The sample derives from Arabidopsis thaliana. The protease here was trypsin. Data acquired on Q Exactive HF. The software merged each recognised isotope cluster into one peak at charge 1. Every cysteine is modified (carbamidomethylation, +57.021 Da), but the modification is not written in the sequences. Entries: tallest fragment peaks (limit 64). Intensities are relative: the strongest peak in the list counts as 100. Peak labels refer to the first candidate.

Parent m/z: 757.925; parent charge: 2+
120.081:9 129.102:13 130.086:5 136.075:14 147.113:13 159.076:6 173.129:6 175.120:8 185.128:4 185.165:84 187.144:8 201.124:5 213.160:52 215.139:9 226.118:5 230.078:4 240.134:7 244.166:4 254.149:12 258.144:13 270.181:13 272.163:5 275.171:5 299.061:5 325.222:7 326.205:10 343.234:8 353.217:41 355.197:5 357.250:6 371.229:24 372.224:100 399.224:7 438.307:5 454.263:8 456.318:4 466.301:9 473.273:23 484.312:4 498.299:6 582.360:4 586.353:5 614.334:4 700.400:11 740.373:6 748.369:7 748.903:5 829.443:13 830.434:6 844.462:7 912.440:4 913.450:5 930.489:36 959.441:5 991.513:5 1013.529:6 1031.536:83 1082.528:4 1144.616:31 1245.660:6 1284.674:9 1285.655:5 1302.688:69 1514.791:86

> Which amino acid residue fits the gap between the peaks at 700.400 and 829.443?
The difference is 129.043, which corresponds to glutamate (E), residue mass 129.043.

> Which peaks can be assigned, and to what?
147.113 (y1 +K) | 275.171 (y3 +GA) | 372.224 (y4 +P) | 473.273 (y5 +T) | 586.353 (y6 +L) | 700.400 (y7 +N) | 829.443 (y8 +E) | 930.489 (y9 +T) | 1031.536 (y10 +T) | 1144.616 (y11 +I) | 1245.660 (y12 +T) | 1302.688 (y13 +G) | 213.160 (b2 +IV) | 270.181 (b3 +G) | 371.229 (b4 +T) | 484.312 (b5 +I) | 129.102 (y1-H2O) | 130.086 (y1-NH3) | 201.124 (y2-NH3) | 258.144 (y3-NH3) | 355.197 (y4-NH3) | 1013.529 (y10-H2O) | 614.334 (y12-H2O++) | 1284.674 (y13-H2O) | 1285.655 (y13-NH3) | 353.217 (b4-H2O) | 466.301 (b5-H2O) | 185.165 (a2) | 343.234 (a4) | 456.318 (a5) | 159.076 (internal-GT) | 187.144 (internal-TI-CO) | 215.139 (internal-TI) | 226.118 (internal-PGA) | 254.149 (internal-GTI-H2O) | 272.163 (internal-GTI)

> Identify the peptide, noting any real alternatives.
#1 IVGTITTENLTPGAK (99%)

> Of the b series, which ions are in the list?
b2, b3, b4 and b5.

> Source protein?
Protein PHLOEM PROTEIN 2-LIKE A6 (PP2A6, Q9FHE8), residues 282 to 296.